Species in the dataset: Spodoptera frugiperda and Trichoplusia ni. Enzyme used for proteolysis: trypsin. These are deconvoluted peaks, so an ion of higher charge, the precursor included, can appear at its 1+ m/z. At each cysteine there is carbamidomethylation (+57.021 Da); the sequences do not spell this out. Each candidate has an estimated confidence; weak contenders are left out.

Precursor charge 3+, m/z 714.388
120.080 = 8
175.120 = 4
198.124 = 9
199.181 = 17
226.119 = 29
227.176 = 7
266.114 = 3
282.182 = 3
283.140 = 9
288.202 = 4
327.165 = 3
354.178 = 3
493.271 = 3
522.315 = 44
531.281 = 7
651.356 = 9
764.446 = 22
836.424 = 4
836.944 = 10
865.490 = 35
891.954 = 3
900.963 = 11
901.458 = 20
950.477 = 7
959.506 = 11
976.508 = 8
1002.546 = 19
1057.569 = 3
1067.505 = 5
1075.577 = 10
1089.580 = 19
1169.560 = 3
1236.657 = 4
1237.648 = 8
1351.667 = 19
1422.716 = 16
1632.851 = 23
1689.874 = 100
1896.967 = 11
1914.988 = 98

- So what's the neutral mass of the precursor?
  2140.142 Da, where the mass equals 3 times (m/z − 1.00728).

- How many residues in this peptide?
  A total of 19 residues.

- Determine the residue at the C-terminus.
  Arginine (R).

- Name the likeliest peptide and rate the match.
  ILPQGPLADFSHTIEPHLR
Probability correct: 99%

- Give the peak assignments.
    175.120 y1
  288.202 y2
  522.315 y4
  651.356 y5
  764.446 y6
  865.490 y7
  1002.546 y8
  1089.580 y9
  1236.657 y10
  1351.667 y11
  1422.716 y12
  1632.851 y14
  1689.874 y15
  1914.988 y17
  227.176 b2
  493.271 y8-NH3++
  836.424 y15-H2O++
  900.963 y16-NH3++
  1896.967 y17-H2O
  199.181 a2
  198.124 int PQ-CO
  226.119 int PQ
  282.182 int PLA
  283.140 int PQG
  120.080 F immonium
  901.458 y16-NH3++ M+1

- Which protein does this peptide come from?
  Ribosome assembly factor mrt4 (LOC113496324, A0A7E5VSL1, Trichoplusia ni), residues 136 to 154.

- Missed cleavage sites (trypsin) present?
  There are none.